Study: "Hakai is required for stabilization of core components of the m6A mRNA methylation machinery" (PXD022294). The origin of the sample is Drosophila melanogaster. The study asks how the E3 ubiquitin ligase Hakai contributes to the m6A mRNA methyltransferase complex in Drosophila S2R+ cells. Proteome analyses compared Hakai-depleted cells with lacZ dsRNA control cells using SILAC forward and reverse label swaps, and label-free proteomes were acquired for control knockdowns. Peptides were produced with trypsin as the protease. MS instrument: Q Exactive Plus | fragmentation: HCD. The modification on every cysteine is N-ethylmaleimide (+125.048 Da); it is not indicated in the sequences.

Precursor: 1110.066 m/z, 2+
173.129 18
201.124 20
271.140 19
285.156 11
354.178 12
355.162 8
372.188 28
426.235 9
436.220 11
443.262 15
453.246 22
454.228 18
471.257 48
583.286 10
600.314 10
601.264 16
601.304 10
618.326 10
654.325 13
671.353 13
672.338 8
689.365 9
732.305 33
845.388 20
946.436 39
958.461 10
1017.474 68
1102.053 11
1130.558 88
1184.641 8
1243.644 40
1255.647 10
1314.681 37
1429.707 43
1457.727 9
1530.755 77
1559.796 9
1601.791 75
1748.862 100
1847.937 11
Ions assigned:
1748.862: y(15)
1130.558: y(9)
1530.755: y(13)
1601.791: y(14)
1017.474: y(8)
471.257: b(5)
1429.707: y(12)
1243.644: y(10)
946.436: y(7)
1314.681: y(11)
732.305: y(5)
372.188: b(4)
453.246: b(5)-H2O
201.124: b(2)
845.388: y(6)
271.140: VGN internal
454.228: b(5)-NH3
173.129: a(2)
601.264: y(4)
443.262: a(5)
671.353: b(7)-H2O
354.178: b(4)-H2O
1847.937: y(16)
958.461: b(10)-H2O
600.314: b(6)-H2O
618.326: b(6)
601.304: b(6)-NH3
689.365: b(7)
1184.641: b(12)-H2O
672.338: b(7)-NH3
355.162: b(4)-NH3
Candidate: TVGNVFATDAILATIMCSTR(+10.01), 90%
Mods: a heavy SILAC label on R20
Calculated monoisotopic mass: 2218.1001 Da
Matched intensity: 91%
Bond coverage: 14 of 19
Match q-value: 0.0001
From protein: Eukaryotic translation initiation factor 3 subunit D-1 (eIF3d1, Q9VCK0)
Species: Drosophila melanogaster
Stretches of unproven order: T1-V2, G3-N4, C17-R20